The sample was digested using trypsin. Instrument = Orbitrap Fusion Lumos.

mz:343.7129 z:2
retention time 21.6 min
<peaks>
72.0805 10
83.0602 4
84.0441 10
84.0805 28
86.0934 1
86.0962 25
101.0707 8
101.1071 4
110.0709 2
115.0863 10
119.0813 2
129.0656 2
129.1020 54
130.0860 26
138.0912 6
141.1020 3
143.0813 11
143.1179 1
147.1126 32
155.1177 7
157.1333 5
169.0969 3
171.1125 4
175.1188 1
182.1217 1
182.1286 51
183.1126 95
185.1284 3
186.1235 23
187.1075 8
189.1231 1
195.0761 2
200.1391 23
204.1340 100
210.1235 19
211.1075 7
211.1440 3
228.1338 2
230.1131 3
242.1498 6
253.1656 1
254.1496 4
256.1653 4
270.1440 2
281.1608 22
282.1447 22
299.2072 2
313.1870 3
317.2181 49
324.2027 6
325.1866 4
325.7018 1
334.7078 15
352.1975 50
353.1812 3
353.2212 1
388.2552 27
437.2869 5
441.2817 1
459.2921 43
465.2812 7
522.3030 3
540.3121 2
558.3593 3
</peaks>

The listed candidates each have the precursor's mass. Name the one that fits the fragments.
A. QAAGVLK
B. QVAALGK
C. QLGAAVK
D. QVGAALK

Candidate B.

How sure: firm
Identified fragments: Imm-V at 72.0805, Imm-Q-NH3 at 84.0441, Imm-K-NH3 at 84.0805, Imm-L/I at 86.0962, a1+ at 101.0707, Imm-K at 101.1071, int(AA-CO) at 115.0863, y1-H2O+ at 129.1020, y1-NH3+ at 130.0860, int(AA) at 143.0813, int(VA-CO) at 143.1179, y1+ at 147.1126, int(AL-CO) at 157.1333, int(VA) at 171.1125, int(AL) at 185.1284, y2-H2O+ at 186.1235, y2-NH3+ at 187.1075, a2+ at 200.1391, y2+ at 204.1340, b2-H2O+ at 210.1235, b2-NH3+ at 211.1075, b2+ at 228.1338, int(VAA) at 242.1498, int(AAL) at 256.1653, b3-H2O+ at 281.1608, b3-NH3+ at 282.1447, y3-H2O+ at 299.2072, int(AALG) at 313.1870, y3+ at 317.2181, parent-H2O++ at 334.7078, b4-H2O+ at 352.1975, b4-NH3+ at 353.1812, y4+ at 388.2552, y5+ at 459.2921, b5-H2O+ at 465.2812, b6-H2O+ at 522.3030, b6+ at 540.3121, y6+ at 558.3593